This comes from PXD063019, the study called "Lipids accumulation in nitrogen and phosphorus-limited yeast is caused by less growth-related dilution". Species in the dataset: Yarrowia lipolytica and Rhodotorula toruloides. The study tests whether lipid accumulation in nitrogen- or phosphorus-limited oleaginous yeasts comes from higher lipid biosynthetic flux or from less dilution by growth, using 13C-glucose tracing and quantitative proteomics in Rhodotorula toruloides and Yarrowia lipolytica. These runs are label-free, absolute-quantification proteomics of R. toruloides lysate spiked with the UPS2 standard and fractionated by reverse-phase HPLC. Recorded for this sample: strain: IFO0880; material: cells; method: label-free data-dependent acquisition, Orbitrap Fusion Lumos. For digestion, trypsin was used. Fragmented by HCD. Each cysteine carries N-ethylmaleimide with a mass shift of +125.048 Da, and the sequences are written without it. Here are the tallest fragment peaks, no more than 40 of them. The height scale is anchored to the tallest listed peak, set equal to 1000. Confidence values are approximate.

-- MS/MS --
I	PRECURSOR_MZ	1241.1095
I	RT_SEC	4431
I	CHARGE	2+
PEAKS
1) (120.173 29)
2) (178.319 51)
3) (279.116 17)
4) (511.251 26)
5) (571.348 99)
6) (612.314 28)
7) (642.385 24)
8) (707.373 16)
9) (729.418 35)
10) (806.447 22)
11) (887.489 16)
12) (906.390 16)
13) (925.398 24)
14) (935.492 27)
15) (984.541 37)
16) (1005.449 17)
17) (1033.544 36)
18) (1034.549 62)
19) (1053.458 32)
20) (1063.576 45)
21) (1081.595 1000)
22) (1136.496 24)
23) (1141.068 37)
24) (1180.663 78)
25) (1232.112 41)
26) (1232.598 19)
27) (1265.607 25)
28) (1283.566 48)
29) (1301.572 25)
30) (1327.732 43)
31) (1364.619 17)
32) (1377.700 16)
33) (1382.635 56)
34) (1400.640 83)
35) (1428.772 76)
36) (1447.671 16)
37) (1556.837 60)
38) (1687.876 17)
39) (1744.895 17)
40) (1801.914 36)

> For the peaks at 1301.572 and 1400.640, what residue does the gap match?
The gap amounts to 99.068; the matching residue is valine (V) at residue mass 99.068.

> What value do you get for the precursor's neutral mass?
2480.204 Da [(m/z − 1.00728) × 2].

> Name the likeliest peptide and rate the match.
MFVGSSAGGMGATFVPPSASAPVVEK
P(correct): 99%
Also possible: -

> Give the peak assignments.
1081.595 y11, 571.348 y5, 1400.640 b15, 1180.663 y12, 1428.772 y14, 1556.837 y16, 1382.635 b15-H2O, 1283.566 b14-H2O, 1063.576 y11-H2O, 1327.732 y13, 1232.112 parent-H2O^2+, 984.541 y10, 1801.914 y19, 729.418 y7, 1053.458 b12, 511.251 internal PPSASA, 1301.572 b14, 925.398 b10, 1136.496 b13-H2O, 642.385 y6, 1232.598 parent-NH3^2+, 1744.895 y18, 279.116 b2, 1687.876 y17, 887.489 y9

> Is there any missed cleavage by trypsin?
Count: 0.

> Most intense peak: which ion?
The signal at m/z 1081.595 corresponds to y11, namely the last 11 residues (PPSASAPVVEK), charge 1+.

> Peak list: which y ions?
y5, y6, y7, y9, y10, y11, y12, y13, y14, y16, y17, y18 and y19.

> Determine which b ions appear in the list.
b2, b10, b12, b14 and b15.